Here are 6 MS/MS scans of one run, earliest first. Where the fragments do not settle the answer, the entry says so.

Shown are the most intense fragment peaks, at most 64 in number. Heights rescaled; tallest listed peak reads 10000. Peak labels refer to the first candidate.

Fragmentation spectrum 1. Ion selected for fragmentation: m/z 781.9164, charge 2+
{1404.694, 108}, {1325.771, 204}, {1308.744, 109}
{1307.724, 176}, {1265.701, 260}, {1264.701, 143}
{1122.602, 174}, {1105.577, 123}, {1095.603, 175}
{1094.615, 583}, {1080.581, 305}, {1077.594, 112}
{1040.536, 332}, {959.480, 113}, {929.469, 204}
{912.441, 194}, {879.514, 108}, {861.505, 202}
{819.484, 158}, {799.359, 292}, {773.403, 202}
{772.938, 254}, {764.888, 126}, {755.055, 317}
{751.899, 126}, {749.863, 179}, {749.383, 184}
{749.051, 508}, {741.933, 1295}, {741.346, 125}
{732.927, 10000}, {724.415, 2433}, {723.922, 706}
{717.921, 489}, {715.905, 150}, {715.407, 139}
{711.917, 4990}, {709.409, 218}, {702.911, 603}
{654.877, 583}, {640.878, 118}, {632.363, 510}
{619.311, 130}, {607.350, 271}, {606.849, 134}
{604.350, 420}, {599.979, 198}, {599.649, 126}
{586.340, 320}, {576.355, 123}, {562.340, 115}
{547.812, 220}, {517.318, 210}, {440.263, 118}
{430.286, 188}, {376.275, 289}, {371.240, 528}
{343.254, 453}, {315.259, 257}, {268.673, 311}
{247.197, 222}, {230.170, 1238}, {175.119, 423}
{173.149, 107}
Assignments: {"y1": 175.119, "tag ion": 230.170, "a1": 315.259, "b1": 343.254, "y3": 371.240, "b2": 430.286, "y4-H3PO4": 440.263, "b3": 517.318, "b9-H3PO4^2": 547.812, "a4": 576.355, "b4-H2O": 586.340, "b4": 604.350, "parent-H3PO4^2": 732.927, "parent-NH3^2": 773.403, "y8-H3PO4": 861.505, "y8": 959.480, "b9-H3PO4": 1094.615, "y11-H3PO4": 1122.602}
ID: (tmt)-LSSSPPRAS(ph)PVR
Confidence: very strong
Chemical formula: C61[13C]4H113N19[15N]O22P | Monoisotopic mass: 1561.8180 Da | Bond coverage: 6 of 11 | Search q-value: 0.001 | Protein: Ubiquitin carboxyl-terminal hydrolase 20 (Usp20, Q8C6M1) | Location: 407-418

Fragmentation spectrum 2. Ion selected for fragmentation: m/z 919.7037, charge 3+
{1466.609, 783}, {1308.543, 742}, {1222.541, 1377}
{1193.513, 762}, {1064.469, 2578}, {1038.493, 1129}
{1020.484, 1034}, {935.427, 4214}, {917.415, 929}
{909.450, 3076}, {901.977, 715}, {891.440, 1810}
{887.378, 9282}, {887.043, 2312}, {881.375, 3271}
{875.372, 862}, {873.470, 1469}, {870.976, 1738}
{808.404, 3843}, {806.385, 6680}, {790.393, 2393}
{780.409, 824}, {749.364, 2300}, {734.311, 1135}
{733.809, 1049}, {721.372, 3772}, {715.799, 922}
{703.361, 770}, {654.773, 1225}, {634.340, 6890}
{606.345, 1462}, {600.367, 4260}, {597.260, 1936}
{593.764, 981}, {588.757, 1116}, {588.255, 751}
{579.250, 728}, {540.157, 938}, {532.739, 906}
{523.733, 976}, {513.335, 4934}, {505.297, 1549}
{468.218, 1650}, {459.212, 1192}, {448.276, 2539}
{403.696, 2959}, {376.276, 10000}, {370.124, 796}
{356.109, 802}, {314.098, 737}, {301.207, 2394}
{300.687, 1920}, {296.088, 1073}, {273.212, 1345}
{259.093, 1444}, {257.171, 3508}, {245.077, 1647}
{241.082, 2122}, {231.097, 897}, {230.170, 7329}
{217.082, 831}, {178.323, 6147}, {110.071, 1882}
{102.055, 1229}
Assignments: {"immonium E": 102.055, "immonium H": 110.071, "internal ES": 217.082, "tag ion": 230.170, "internal TE": 231.097, "internal EE-H2O": 241.082, "internal DE": 245.077, "y2^2": 257.171, "internal EE": 259.093, "a1": 273.212, "y3^2": 300.687, "b1": 301.207, "y1": 376.276, "y5^2": 403.696, "b2": 448.276, "y6-H2O^2": 459.212, "y6^2": 468.218, "b3": 505.297, "y2": 513.335, "y7-H2O^2": 523.733, "y7^2": 532.739, "y8-H2O^2": 588.255, "y8^2": 597.260, "y3": 600.367, "a4": 606.345, "b4": 634.340, "y9^2": 654.773, "b5-H2O": 703.361, "b5": 721.372, "y4": 749.364, "a6": 780.409, "b6-H2O": 790.393, "y5": 806.385, "b6": 808.404, "parent-H3PO4^3": 887.043, "b7-H2O": 891.440, "b7": 909.450, "y6-H2O": 917.415, "y6": 935.427, "b8-H2O": 1020.484, "b8": 1038.493, "y7": 1064.469, "y8": 1193.513, "b10-H3PO4": 1222.541, "y9": 1308.543, "b12-H3PO4": 1466.609}
ID: (tmt)-AFGESSTES(ph)DEDEEEGC(mmts)SHK(tmt)
Confidence: very strong
Chemical formula: C102[13C]8H168N25[15N]2O49PS2 | Monoisotopic mass: 2756.0872 Da | Bond coverage: 17 of 19 | Protein: E3 ubiquitin-protein ligase PPP1R11 (Ppp1r11, Q8K1L5) | Location: 74-93

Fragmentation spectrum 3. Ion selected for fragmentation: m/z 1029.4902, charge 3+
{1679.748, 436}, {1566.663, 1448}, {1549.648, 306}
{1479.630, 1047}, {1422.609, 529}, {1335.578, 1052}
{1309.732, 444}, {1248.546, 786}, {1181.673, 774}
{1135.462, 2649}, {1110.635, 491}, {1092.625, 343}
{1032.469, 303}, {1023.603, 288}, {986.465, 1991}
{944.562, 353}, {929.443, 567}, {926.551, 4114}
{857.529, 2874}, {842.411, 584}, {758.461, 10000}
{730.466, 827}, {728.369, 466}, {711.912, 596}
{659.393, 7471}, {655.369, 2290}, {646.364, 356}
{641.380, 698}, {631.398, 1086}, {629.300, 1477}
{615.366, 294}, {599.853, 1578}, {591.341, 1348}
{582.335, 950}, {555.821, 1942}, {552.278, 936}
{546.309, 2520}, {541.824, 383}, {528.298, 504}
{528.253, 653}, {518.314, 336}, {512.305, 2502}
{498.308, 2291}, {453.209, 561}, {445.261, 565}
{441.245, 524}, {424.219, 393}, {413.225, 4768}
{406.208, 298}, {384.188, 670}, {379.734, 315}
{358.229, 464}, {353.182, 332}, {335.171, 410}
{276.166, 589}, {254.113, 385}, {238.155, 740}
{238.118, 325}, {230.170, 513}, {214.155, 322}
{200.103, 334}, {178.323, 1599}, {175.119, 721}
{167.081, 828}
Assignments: {"y1": 175.119, "internal AQ": 200.103, "tag ion": 230.170, "y2": 276.166, "b2": 358.229, "y3": 413.225, "b3": 445.261, "internal VTDH": 453.209, "a4": 518.314, "y4": 528.253, "b4-H2O": 528.298, "b4": 546.309, "y5": 629.300, "a5": 631.398, "b5-H2O": 641.380, "b5": 659.393, "y6": 728.369, "a6": 730.466, "b6": 758.461, "y7": 842.411, "b7": 857.529, "b8-H2O": 926.551, "y8": 929.443, "b8": 944.562, "y9": 986.465, "b9-H2O": 1023.603, "b10-H3PO4": 1110.635, "y10": 1135.462, "b11-H3PO4": 1181.673, "y11": 1248.546, "b12-H3PO4": 1309.732, "y12": 1335.578, "y13": 1422.609, "y14": 1479.630, "y15-NH3": 1549.648, "y15": 1566.663, "y16": 1679.748}
ID: (tmt)-GASTLVVSPS(ph)AQLSGSSLC(mmts)GSNVTDHTR
Confidence: weak
Not ruled out: (tmt)-GASTLVVS(ph)PSAQLSGSSLC(mmts)GSNVTDHTR - weak
Protein: Muscular LMNA-interacting protein (Mlip, Q5FW52) | Location: 274-301

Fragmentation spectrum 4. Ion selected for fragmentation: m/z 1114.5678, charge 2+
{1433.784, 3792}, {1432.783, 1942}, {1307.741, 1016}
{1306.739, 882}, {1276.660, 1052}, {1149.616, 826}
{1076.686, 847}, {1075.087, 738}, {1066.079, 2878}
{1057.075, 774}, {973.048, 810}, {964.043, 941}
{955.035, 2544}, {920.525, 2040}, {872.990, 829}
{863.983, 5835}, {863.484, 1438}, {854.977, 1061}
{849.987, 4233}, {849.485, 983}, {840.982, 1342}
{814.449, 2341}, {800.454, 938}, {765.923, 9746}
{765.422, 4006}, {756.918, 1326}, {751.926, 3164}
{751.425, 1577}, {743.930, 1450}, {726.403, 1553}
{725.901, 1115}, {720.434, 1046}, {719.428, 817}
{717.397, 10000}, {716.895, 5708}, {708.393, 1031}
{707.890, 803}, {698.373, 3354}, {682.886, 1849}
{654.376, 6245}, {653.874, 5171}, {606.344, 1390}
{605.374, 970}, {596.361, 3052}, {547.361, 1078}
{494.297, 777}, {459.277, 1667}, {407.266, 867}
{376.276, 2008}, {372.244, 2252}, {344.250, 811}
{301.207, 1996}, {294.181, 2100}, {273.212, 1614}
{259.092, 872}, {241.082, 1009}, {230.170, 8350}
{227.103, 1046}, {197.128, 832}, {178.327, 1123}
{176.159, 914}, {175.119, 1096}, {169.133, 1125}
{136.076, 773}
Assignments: {"tag ion": 230.170, "a1": 273.212, "internal PPV": 294.181, "b1": 301.207, "a2": 344.250, "b2": 372.244, "internal PPVL": 407.266, "b3": 459.277, "internal PPVLS": 494.297, "b4": 606.344, "b8^2": 653.874, "b8^2 13C": 654.376, "y7": 698.373, "b10-H3PO4^2": 716.895, "b5": 719.428, "b11-H3PO4^2": 765.422, "b13-H3PO4^2": 863.484, "b6": 1076.686, "b8": 1306.739, "b8 13C": 1307.741, "b10-H3PO4": 1432.783}
ID: (tmt)-AASFLK(tmt)DDGS(ph)PPVLSAD
Confidence: very strong
Chemical formula: C90[13C]8H157N20[15N]2O34P | Monoisotopic mass: 2227.1179 Da | Bond coverage: 8 of 16 | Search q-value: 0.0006 | Protein: Serine/threonine-protein kinase RIO3 (Riok3, Q9DBU3) | Location: 503-519

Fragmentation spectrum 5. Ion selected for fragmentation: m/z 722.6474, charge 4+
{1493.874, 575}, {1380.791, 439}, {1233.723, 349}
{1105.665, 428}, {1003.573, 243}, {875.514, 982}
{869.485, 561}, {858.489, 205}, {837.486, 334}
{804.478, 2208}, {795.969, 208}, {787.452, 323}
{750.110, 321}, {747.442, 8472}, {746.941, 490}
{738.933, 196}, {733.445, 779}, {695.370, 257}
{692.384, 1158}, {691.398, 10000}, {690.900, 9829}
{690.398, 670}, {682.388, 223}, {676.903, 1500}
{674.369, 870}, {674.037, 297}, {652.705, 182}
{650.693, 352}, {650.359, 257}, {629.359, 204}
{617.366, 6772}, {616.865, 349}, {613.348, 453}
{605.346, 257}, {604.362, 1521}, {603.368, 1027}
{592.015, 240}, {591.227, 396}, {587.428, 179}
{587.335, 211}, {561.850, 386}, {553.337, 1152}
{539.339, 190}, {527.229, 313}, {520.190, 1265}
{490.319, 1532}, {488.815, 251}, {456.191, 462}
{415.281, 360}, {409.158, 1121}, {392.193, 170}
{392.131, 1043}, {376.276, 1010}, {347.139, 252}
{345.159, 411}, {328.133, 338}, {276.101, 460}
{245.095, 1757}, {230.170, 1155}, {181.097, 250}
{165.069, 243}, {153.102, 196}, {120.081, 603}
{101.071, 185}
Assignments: {"immonium Q": 101.071, "immonium F": 120.081, "tag ion": 230.170, "internal PM(ox)": 245.095, "internal M(ox)Q": 276.101, "internal M(ox)QA": 347.139, "y1": 376.276, "internal PM(ox)M(ox)": 392.131, "b3^2": 415.281, "b4^2": 488.815, "y2": 490.319, "internal PM(ox)M(ox)Q": 520.190, "b5^2": 553.337, "y3-NH3": 587.335, "b1": 587.428, "internal PM(ox)M(ox)QA": 591.227, "y3": 604.362, "b6^2": 617.366, "y4-NH3": 674.369, "b7-NH3^2": 682.388, "b7^2": 690.900, "y4": 691.398, "b8-NH3^2": 738.933, "b8^2": 747.442, "y5-NH3": 787.452, "b9^2": 795.969, "y5": 804.478, "y6-NH3": 858.489, "b10^2": 869.485, "y6": 875.514, "y7": 1003.573, "b5": 1105.665, "b6": 1233.723, "b7": 1380.791, "b8": 1493.874}
ID: (tmt)-K(tmt)IEFEQFLPM(ox)M(ox)QAISNNK(tmt)
Confidence: very strong
Chemical formula: C121[13C]12H214N27[15N]3O36S2 | Monoisotopic mass: 2886.5592 Da | Bond coverage: 16 of 17 | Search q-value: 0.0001 | Protein: Myosin light chain 1/3, skeletal muscle isoform (Myl1, P05977) | Location: 101-118

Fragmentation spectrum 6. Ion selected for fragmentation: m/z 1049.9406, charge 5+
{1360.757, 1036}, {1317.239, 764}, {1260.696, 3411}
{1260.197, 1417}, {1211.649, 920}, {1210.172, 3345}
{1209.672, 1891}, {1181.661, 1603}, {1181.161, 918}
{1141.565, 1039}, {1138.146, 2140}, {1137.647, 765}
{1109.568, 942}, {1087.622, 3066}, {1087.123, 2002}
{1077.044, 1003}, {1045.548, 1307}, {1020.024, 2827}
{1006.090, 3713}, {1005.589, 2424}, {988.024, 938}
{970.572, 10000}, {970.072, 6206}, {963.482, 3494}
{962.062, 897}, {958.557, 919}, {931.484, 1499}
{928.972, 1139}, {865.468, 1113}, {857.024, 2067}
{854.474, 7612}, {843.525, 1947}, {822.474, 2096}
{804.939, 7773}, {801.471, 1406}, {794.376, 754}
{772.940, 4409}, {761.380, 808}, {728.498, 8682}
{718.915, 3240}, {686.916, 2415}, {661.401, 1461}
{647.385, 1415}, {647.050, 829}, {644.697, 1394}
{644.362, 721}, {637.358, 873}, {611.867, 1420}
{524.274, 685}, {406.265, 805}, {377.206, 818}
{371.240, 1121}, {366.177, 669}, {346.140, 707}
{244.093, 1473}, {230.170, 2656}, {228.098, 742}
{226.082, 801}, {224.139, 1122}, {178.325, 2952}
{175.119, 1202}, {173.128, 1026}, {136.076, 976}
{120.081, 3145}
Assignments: {"immonium F": 120.081, "immonium Y": 136.076, "y1": 175.119, "internal NE-H2O": 226.082, "tag ion": 230.170, "internal NE": 244.093, "y3": 371.240, "b1": 377.206, "b2": 524.274, "b6^2": 611.867, "b3": 637.358, "y13^3": 647.050, "y13^3 13C": 647.385, "b7^2": 661.401, "b8^2": 718.915, "y4": 728.498, "b5-CH4SO": 801.471, "b10^2": 804.939, "y5": 843.525, "b11^2": 854.474, "y11^2": 857.024, "b5": 865.468, "b12^2": 928.972, "b13-H3PO4^2": 963.482, "y13^2": 970.072, "y13^2 13C": 970.572, "y14^2": 1005.589, "y14^2 13C": 1006.090, "b14-H3PO4^2": 1020.024, "b15-H3PO4^2": 1077.044, "y15^2": 1087.123, "y15^2 13C": 1087.622, "y16^2": 1137.647, "b16-H3PO4^2": 1141.565, "y17^2": 1181.161, "y17^2 13C": 1181.661, "y18^2": 1209.672, "y18^2 13C": 1210.172, "y19^2": 1260.197, "y19^2 13C": 1260.696}
ID: (tmt)-M(ox)FIIDK(tmt)VDGDVC(mmts)S(ph)LNEFSITGSTYAPEGEVLK(tmt)NDK(tmt)PVR
Confidence: strong
Chemical formula: C217[13C]16H375N50[15N]4O73PS3 | Monoisotopic mass: 5244.6609 Da | Bond coverage: 22 of 37 | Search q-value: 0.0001 | Protein: Sarcoplasmic/endoplasmic reticulum calcium ATPase 1 (Atp2a1, Q8R429) | Location: 366-403

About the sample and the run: This one is from Mus musculus. Recorded for this sample: strain: C57BL/6J; material: quadriceps muscle; extract: TiO2 phosphopeptide enrichment (acetyl-lysine flow-through); sex: male; mixed groups: young, aged, aged + Corylin, pooled reference. Cleaved with trypsin. Acquired on Orbitrap Fusion Lumos.